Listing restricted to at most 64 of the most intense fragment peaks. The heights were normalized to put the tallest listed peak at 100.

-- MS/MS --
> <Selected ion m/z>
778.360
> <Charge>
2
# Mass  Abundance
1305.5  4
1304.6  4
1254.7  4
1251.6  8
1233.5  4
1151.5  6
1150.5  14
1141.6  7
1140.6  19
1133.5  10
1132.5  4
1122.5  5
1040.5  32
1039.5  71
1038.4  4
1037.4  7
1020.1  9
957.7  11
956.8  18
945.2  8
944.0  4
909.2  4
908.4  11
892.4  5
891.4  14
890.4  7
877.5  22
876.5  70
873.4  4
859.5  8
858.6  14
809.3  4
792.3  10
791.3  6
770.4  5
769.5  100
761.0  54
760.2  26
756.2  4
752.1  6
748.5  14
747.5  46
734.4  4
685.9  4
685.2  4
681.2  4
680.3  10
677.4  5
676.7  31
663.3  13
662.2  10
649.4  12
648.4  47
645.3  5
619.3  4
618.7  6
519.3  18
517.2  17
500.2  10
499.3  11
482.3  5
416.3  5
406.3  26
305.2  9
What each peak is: y3 +ASK = 305.2, y4 +T = 406.3, y5 +I = 519.3, y6 +E = 648.4, y7 +V = 747.5, y8 +E = 876.5, y9 +Y = 1039.5, y10 +T = 1140.6, y11 +N = 1254.7, b4 = 416.3, b5 +T = 517.2, b6 +Y = 680.3, b7 +E = 809.3, b8 +V = 908.4, b9 +E = 1037.4, b10 +I = 1150.5, b11 +T = 1251.6, b5-18 = 499.3, b6-18 = 662.2, b6-17 = 663.3, b7-18 = 791.3, b7-17 = 792.3, b8-18 = 890.4, b8-17 = 891.4, b10-18 = 1132.5, b10-17 = 1133.5, b11-18 = 1233.5, b12-18 = 1304.6, parent-18(2+) = 769.5, y6 13C = 649.4, b6 13C = 681.2, y7 13C = 748.5, y8 13C = 877.5, b8-17 13C = 892.4, b8 13C = 909.2, b9 13C = 1038.4, y9 13C = 1040.5, y10 13C = 1141.6, b10 13C = 1151.5
Candidates:
  ADDNTYEVEITASK	very high, 99%
Modified residues: none
Elemental formula: C65H102N16O28
Monoisotopic mass: 1554.7049 Da
Matched intensity: 73%
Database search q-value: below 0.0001
Neutral mass: 1554.705 Da
Order taken from the database: A1-D3, A12-K14

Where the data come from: The study's record names Bathymodiolus thermophilus and Bathymodiolus azoricus. Sample conditions: material: gill tissue. Protease for the digest: trypsin. Low-resolution MS/MS; allow 0.5 m/z on fragment masses.